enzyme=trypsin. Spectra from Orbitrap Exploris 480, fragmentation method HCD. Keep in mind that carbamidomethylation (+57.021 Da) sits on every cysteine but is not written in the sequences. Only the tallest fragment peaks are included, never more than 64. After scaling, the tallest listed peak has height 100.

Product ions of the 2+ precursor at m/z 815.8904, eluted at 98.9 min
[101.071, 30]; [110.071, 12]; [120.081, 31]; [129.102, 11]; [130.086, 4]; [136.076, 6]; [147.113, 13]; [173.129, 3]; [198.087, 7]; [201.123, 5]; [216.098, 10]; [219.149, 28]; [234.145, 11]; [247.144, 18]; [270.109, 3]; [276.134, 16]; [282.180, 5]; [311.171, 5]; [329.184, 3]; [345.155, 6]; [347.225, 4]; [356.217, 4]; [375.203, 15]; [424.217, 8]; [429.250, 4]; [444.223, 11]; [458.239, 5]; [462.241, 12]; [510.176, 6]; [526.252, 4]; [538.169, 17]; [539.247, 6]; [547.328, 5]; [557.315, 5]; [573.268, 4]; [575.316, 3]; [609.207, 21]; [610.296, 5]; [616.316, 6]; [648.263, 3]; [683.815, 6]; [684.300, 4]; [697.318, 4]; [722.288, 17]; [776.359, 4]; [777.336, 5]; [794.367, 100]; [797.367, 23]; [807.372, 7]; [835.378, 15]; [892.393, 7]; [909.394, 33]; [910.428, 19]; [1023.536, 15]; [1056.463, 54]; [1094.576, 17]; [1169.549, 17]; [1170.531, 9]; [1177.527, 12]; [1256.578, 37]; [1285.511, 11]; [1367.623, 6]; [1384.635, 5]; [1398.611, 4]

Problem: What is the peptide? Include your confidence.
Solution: VFQSLFDPSADNYK, 99%

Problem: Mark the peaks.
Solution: 101.071 [imm. Q], 120.081 [imm. F], 129.102 [y1-H2O], 130.086 [y1-NH3], 136.076 [imm. Y], 147.113 [y1], 173.129 [int(SL-CO)], 198.087 [int(QS-H2O)], 201.123 [int(SL)], 216.098 [int(QS)], 219.149 [a2], 247.144 [b2], 276.134 [int(FQ)], 311.171 [int(QSL-H2O)], 329.184 [int(QSL)], 375.203 [b3], 424.217 [y3], 444.223 [b4-H2O], 539.247 [y4], 547.328 [a5], 575.316 [b5], 648.263 [int(PSADNY)], 683.815 [y12-H2O²⁺], 697.318 [y6], 776.359 [y7-H2O], 777.336 [y7-NH3], 794.367 [y7], 807.372 [precursor-NH3²⁺], 909.394 [y8], 1056.463 [y9], 1169.549 [y10], 1256.578 [y11], 1367.623 [y12-NH3], 1384.635 [y12]

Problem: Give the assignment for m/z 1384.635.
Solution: Peak m/z 1384.635 -> y12: the last 12 residues (QSLFDPSADNYK), charge 1+.

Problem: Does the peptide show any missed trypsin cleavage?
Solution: No site was missed.